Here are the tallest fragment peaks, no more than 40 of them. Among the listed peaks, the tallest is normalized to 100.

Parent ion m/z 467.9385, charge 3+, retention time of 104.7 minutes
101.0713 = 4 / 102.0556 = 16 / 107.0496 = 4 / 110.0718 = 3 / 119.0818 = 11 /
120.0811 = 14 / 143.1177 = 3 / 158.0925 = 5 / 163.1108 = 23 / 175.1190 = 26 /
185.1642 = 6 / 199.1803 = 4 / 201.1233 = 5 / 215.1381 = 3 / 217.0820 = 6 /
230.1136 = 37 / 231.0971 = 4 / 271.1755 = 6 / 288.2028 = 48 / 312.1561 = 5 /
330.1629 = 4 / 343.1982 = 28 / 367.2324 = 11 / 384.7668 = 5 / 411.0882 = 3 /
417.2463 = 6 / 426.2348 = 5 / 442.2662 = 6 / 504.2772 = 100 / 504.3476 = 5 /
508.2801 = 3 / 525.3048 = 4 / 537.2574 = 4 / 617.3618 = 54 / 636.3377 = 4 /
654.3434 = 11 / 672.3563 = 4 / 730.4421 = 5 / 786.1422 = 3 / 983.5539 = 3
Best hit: TQIVTEIISEIR
Est. probability: 0.99
Other contenders: none in contention
Elemental formula: C61H108N16O21; Monoisotopic mass: 1400.7875 Da; Backbone bonds with an ion: 9 of 11; Source protein: Condensin complex subunit 3 (NCAPG, Q9BPX3); Measured neutral mass: 1400.794 Da; Residues the ladder does not order: T1-Q2, T5-E6
Fragment annotation:
- imm. Q, 101.0713
- imm. E, 102.0556
- y1-17, 158.0925
- y1, 175.1190
- int. VT, 201.1233
- int. SE, 217.0820
- b2, 230.1136
- int. TE, 231.0971
- y2-17, 271.1755
- y2, 288.2028
- b3, 343.1982
- y3, 417.2463
- b4, 442.2662
- y4, 504.2772
- b5-18, 525.3048
- y5, 617.3618
- b6-18, 654.3434
- b6, 672.3563
- y6, 730.4421

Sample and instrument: Sample: Homo sapiens. The peptides result from digestion with trypsin. MS/MS fragmentation: HCD.